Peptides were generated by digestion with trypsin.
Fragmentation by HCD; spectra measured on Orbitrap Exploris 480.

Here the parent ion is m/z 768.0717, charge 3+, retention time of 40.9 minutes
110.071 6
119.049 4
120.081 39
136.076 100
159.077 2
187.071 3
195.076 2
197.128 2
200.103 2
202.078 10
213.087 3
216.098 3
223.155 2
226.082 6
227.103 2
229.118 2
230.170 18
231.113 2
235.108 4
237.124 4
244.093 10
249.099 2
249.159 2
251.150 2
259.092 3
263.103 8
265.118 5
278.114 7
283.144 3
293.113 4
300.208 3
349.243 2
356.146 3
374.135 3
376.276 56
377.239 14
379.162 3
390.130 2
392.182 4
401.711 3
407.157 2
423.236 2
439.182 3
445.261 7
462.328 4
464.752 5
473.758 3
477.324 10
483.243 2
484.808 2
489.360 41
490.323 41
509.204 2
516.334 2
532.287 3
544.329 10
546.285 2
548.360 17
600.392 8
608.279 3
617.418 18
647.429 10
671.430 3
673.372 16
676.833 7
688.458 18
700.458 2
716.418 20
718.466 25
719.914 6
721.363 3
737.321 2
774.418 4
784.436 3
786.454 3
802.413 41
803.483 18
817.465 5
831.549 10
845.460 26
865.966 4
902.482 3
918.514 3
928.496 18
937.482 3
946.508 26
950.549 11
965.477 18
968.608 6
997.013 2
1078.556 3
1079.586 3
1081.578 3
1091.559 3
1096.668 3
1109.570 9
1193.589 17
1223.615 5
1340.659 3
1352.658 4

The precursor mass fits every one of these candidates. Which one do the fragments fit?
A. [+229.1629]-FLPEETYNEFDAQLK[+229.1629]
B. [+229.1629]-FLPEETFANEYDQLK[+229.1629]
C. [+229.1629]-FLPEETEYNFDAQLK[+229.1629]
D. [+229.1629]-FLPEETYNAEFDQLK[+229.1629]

A, that is, [+229.1629]-FLPEETYNEFDAQLK[+229.1629].

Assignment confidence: 0.99
Explained peaks: 120.081: immonium F, 136.076: immonium Y, 159.077: internal DA-28, 187.071: internal DA, 200.103: internal AQ, 216.098: internal NE-28, 226.082: internal NE-18, 227.103: internal PE, 230.170: whole tag, 235.108: internal FD-28, 237.124: internal TY-28, 244.093: internal NE, 259.092: internal EE, 263.103: internal FD, 265.118: internal TY, 278.114: internal YN, 349.243: a(1), 356.146: internal PEE, 376.276: y(1), 377.239: b(1), 379.162: internal TYN, 407.157: internal YNE, 462.328: a(2), 489.360: y(2), 490.323: b(2), 600.392: y(3)-17, 617.418: y(3), 671.430: y(4)-17, 688.458: y(4), 716.418: b(4), 786.454: y(5)-17, 803.483: y(5), 817.465: a(5), 845.460: b(5), 918.514: a(6), 928.496: b(6)-18, 946.508: b(6), 950.549: y(6), 1079.586: y(7), 1081.578: a(7), 1091.559: b(7)-18, 1109.570: b(7), 1223.615: b(8), 1352.658: b(9)